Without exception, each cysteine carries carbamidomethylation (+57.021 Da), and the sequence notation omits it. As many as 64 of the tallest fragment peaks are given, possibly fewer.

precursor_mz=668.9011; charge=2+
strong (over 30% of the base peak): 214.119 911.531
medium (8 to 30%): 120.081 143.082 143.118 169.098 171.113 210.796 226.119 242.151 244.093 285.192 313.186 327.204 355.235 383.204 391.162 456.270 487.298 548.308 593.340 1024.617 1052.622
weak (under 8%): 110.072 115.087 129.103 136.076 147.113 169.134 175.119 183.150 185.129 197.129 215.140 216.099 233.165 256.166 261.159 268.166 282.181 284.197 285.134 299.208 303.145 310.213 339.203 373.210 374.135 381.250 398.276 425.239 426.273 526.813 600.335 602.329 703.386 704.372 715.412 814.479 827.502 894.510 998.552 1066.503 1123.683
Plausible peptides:
  AAAVLPVLDLAQR (99%)
PTMs: none; Elemental formula: C60H105N17O17; Calculated monoisotopic mass: 1335.7874 Da; Bond coverage: 9 of 12; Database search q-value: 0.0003; Protein match: NADH dehydrogenase [ubiquinone] flavoprotein 2, mitochondrial (NDUFV2, P19404); Position in protein: 76-88; Precursor neutral mass: 1335.788 Da
Ion assignments: 175.119: y1, 487.298: y4, 602.329: y5, 715.412: y6, 814.479: y7, 911.531: y8, 456.270: y8++, 1024.617: y9, 1123.683: y10, 143.082: b2, 214.119: b3, 313.186: b4, 426.273: b5, 894.510: y8-NH3, 115.087: a2, 285.192: a4, 398.276: a5, 169.134: int(PV-CO), 185.129: int(LA), 197.129: int(PV), 242.151: int(AAV), 310.213: int(VLP), 355.235: int(AAVL), 425.239: int(PVLD)
Further peaks fit a co-eluting peptide: GLIPQLIGVAPEK (2+), giving 147.113: y1, 171.113: b2, 284.197: b3, 373.210: y3, 381.250: b4, 600.335: y6

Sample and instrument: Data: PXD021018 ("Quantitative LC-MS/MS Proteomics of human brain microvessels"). The sample was sourced from Homo sapiens. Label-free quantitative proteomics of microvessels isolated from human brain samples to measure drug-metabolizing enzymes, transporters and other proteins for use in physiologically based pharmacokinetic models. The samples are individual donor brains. Conditions of this sample: material: brain microvessels; extract: tryptic peptides (FASP). Digestion protease: trypsin. Precursors were fragmented using HCD; instrument: Q Exactive HF.